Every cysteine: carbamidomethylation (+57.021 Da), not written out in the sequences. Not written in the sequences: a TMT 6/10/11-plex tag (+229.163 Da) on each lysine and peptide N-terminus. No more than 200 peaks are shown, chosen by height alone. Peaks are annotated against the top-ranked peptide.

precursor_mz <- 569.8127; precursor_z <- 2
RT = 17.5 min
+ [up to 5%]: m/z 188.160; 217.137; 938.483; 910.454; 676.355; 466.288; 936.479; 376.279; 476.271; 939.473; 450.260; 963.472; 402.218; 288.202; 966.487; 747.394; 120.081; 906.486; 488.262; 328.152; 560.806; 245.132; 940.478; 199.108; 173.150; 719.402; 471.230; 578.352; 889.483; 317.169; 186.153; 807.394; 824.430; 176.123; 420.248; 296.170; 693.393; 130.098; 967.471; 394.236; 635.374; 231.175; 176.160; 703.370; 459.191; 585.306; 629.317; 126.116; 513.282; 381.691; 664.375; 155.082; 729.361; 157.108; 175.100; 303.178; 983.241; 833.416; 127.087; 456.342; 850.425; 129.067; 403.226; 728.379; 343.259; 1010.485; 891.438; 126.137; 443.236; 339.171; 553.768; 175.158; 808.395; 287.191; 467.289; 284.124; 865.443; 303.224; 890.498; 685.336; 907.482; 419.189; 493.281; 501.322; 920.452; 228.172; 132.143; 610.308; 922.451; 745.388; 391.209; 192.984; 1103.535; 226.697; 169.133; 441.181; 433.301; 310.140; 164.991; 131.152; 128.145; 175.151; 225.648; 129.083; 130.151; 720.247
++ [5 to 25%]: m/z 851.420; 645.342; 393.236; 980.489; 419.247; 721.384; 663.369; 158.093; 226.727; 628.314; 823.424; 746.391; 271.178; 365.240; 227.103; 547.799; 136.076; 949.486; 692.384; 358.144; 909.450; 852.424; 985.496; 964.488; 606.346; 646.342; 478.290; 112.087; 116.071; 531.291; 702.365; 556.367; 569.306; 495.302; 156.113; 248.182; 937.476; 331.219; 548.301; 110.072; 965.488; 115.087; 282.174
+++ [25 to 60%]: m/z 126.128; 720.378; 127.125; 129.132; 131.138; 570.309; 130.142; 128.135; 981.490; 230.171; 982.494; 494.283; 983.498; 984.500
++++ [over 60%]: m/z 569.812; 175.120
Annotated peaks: 175.120 [y1 +R], 288.202 [y2 +L], 419.247 [y3 +M], 645.342 [y5 +PE], 746.391 [y6 +T], 393.236 [b1 +Y], 494.283 [b2 +T], 720.378 [b4 +PE], 851.420 [b5 +M], 157.108 [y1-H2O], 158.093 [y1-NH3], 271.178 [y2-NH3], 402.218 [y3-NH3], 628.314 [y5-NH3], 728.379 [y6-H2O], 729.361 [y6-NH3], 476.271 [b2-H2O], 702.365 [b4-H2O], 833.416 [b5-H2O], 365.240 [a1], 466.288 [a2], 692.384 [a4], 823.424 [a5], 560.806 [parent-H2O^2+], 569.812 [parent^2+], 199.108 [internal-TP], 217.137 [internal-ML-CO], 227.103 [internal-PE], 245.132 [internal-ML], 310.140 [internal-TPE-H2O], 328.152 [internal-TPE], 358.144 [internal-PEM], 459.191 [internal-TPEM], 471.230 [internal-PEML], 112.087 [immonium R-NH3], 136.076 [immonium Y], 230.171 [tag ion], 126.116 [reporter], 126.128 [reporter], 127.125 [reporter], 128.135 [reporter], 129.132 [reporter], 130.142 [reporter], 131.138 [reporter], 131.152 [reporter], 132.143 [reporter isotope], 176.123 [y1 isotope], 231.175 [tag ion isotope], 394.236 [b1 isotope], 403.226 [y3-NH3 isotope], 420.248 [y3 isotope], 467.289 [a2 isotope], 570.309 [parent^2+ isotope], 629.317 [y5-NH3 isotope], 646.342 [y5 isotope], 693.393 [a4 isotope], 703.370 [b4-H2O isotope], 721.384 [b4 isotope], 747.394 [y6 isotope], 824.430 [a5 isotope], 852.424 [b5 isotope]
Suggested sequence: YTPEMLR
Estimated probability: 98%
Molecular formula: C48[13C]4H84N11[15N]O14S
Theoretical neutral mass: 1137.6055 Da
Precursor mass error: +4.7 ppm
Intensity explained: 67%
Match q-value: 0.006
Protein match: Adenylosuccinate synthetase, chloroplastic (PURA, Q96529)
Protein positions: 243-249
Measured neutral mass: 1137.611 Da

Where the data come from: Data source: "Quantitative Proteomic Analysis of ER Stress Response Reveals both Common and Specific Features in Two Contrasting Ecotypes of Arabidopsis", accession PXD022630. Taxon: Arabidopsis thaliana. Experimental condition: material: whole seedlings. Protease used: trypsin. Instrument: Q Exactive; fragmentation: HCD.